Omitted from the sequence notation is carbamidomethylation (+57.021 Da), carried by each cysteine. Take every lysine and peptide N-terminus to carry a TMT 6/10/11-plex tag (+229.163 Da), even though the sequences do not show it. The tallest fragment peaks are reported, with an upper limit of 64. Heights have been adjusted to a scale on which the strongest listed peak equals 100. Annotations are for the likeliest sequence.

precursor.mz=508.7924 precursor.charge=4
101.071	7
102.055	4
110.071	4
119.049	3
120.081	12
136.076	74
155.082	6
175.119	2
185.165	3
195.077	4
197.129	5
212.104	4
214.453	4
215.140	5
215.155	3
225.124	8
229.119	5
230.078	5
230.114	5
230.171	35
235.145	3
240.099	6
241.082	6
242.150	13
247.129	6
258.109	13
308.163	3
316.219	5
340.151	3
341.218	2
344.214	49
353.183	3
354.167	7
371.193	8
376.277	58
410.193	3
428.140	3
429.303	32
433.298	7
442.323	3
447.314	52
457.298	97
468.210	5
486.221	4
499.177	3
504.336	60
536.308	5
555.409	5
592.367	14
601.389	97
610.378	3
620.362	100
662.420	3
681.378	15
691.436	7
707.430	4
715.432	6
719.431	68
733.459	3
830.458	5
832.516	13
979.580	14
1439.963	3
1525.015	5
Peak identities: y1 +K = 376.277, y2 +A = 447.314, y3 +G = 504.336, y4 +P = 601.389, y5 +N = 715.432, y6 +D = 830.458, b1 +N = 344.214, b2 +I = 457.298, b3 +Y = 620.362, b4 +V = 719.431, b5 +L = 832.516, a1 = 316.219, a2 = 429.303, a3 = 592.367, a4 = 691.436, int(PG) = 155.082, int(NP) = 212.104, int(LD) = 229.119, int(DN) = 230.078, int(QE-CO) = 230.114, int(QE-H2O) = 240.099, int(LQ) = 242.150, int(QE) = 258.109, int(VLQ) = 341.218, int(LQE-H2O) = 353.183, int(LQE) = 371.193, int(QELD) = 486.221, Imm-Q = 101.071, Imm-E = 102.055, Imm-Y = 136.076, whole tag = 230.171
Ranking:
* NIYVLQELDNPGAK 0.99
Elemental formula: C86[13C]8H152N20[15N]2O27
Explained intensity: 84%
Bonds covered: 11 of 13
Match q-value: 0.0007
Species: Homo sapiens
Precursor neutral mass: 2031.140 Da
Order not shown by the fragments: Q6-L8

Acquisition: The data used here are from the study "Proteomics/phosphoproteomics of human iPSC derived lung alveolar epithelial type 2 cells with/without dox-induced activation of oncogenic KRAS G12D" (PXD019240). The sample analysed here came from Homo sapiens. Conditions of this sample: strain: iPSC line with NKX2-1 GFP and SFTPC tdTomato reporters; material: iPSC-derived alveolar epithelial type 2 cells; genotype: doxycycline-inducible KRAS G12D in AAVS1; extract: whole proteome; tmt mix: doxycycline vs vehicle. The proteins underwent trypsin digestion. These spectra were measured on Q Exactive HF-X. Fragments with a clear isotope pattern were recalculated as singly charged ions.